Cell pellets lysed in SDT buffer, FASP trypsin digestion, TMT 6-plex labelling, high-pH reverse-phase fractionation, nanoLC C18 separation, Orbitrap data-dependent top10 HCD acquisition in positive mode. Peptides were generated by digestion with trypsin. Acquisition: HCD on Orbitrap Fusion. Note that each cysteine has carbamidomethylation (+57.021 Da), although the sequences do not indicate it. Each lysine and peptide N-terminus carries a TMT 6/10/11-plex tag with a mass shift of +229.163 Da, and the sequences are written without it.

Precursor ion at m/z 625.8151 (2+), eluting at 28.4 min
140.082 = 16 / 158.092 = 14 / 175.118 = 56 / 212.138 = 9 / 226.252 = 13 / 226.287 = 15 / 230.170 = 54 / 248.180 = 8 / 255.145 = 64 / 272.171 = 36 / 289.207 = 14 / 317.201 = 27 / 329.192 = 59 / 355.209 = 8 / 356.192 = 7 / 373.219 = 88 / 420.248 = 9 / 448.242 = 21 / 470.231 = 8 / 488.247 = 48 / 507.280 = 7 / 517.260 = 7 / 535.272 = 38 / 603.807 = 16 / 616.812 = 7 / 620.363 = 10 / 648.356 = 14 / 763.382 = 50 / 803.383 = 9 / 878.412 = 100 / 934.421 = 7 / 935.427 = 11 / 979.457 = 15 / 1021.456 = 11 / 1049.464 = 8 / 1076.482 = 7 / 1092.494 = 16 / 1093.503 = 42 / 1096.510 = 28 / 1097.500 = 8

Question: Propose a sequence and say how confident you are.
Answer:
1) SMSIDDTPR, probability 99%

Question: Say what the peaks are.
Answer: 175.12 is y1+; 272.17 is y2+; 373.22 is y3+; 488.25 is y4+; 803.38 is y7+; 934.42 is y8+; 317.20 is b1+; 448.24 is b2+; 535.27 is b3+; 648.36 is b4+; 763.38 is b5+; 878.41 is b6+; 979.46 is b7+; 158.09 is y1-NH3+; 255.15 is y2-NH3+; 355.21 is y3-H2O+; 356.19 is y3-NH3+; 470.23 is y4-H2O+; 517.26 is b3-H2O+; 289.21 is a1+; 420.25 is a2+; 507.28 is a3+; 620.36 is a4+; 616.81 is precursor-H2O++; 230.17 is whole tag

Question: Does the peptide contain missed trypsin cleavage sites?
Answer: Zero missed sites.

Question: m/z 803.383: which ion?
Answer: At m/z 803.383 the ion is y7+, which denotes the last 7 residues (SIDDTPR), charge 1+.

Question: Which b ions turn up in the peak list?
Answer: b1, b2, b3, b4, b5, b6 and b7.

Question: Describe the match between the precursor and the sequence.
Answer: The calculated m/z comes out at 625.8160, for an error of -1.5 ppm.